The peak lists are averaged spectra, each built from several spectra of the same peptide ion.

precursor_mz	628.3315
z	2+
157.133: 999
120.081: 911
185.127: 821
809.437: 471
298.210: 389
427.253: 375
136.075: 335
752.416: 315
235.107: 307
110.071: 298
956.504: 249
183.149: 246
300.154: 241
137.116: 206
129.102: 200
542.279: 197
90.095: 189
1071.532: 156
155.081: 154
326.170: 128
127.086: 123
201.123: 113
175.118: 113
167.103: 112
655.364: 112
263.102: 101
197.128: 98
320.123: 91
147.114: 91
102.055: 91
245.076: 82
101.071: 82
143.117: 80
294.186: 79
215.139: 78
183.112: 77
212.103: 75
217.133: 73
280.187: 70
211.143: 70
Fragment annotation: 298.210 -> y2, 427.253 -> y3, 542.279 -> y4, 655.364 -> y5, 752.416 -> y6, 809.437 -> y7, 956.504 -> y8, 185.127 -> b2, 300.154 -> b3, 1071.532 -> b10, 157.133 -> a2, 127.086 -> GP-CO internal, 155.081 -> GP internal, 183.149 -> PI-CO internal, 211.143 -> PI internal, 235.107 -> DF-CO internal, 245.076 -> DE internal, 263.102 -> DF internal, 320.123 -> DFG internal, 326.170 -> PID internal, 102.055 -> imm E, 120.081 -> imm F
Likeliest peptide: ALDFGPIDELR(+10)
Confidence: 99%
Not ruled out: none in contention
PTMs: a heavy SILAC label on R11; Monoisotopic mass: 1254.6484 Da; Share of listed intensity explained: 74%; Order not fixed by the main ion series: A1-L2

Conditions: Sample: Escherichia coli. Which fragmentation method? HCD.